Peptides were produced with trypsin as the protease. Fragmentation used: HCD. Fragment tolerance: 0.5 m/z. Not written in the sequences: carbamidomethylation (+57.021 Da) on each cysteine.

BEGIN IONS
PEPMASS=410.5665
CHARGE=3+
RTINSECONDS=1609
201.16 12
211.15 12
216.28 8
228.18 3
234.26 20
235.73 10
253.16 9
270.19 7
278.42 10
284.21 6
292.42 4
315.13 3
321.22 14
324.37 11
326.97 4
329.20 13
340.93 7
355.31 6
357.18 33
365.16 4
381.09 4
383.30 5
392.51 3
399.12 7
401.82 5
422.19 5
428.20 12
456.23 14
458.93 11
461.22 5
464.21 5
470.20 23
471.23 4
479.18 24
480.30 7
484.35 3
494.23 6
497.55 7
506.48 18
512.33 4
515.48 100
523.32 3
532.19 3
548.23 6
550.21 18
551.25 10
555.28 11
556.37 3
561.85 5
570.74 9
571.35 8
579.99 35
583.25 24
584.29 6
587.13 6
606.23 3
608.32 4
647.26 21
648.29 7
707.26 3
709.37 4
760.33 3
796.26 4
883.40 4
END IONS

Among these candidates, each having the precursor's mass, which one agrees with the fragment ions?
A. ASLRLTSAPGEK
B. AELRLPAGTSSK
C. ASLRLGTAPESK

Option B: AELRLPAGTSSK.

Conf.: very strong, 99%
Matched peaks: 321.22 (y3) | 422.19 (y4) | 479.18 (y5) | 550.21 (y6) | 647.26 (y7) | 324.37 (y7²⁺) | 760.33 (y8) | 458.93 (y9²⁺) | 515.48 (y10²⁺) | 579.99 (y11²⁺) | 201.16 (b2) | 470.20 (b4) | 235.73 (b4²⁺) | 583.25 (b5) | 461.22 (y5-H2O) | 506.48 (y10-H2O²⁺) | 570.74 (y11-H2O²⁺) | 555.28 (a5) | 471.23 (b4+i) | 480.30 (y5+i) | 584.29 (b5+i) | 648.29 (y7+i)